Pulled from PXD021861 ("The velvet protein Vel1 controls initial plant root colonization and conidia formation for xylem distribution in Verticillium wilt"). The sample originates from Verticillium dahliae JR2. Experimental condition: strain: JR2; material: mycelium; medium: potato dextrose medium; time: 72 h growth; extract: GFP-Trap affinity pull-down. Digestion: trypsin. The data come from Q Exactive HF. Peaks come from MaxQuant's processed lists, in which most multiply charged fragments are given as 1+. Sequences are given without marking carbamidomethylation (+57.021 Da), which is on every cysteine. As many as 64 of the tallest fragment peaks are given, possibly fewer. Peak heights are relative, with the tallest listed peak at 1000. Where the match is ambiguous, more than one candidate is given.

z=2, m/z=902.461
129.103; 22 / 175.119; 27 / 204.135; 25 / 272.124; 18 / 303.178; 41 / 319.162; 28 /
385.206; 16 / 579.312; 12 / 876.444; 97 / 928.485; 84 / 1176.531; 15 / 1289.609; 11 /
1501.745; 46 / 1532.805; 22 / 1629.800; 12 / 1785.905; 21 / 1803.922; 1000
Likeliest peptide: AAELILGADSPALQEQR plus a sodium ion in place of a proton (+21.982 Da), site not determined 40% or another sequence or form 60%
Fragment annotation: {"175.12": "y1+", "303.18": "y2+", "928.49": "y8+", "1532.81": "y14+", "272.12": "b3+", "385.21": "b4+", "876.44": "b9+", "1501.75": "b15+", "1629.80": "b16+", "1176.53": "y11-NH3+", "1289.61": "y12-NH3+", "1803.92": "precursor+"}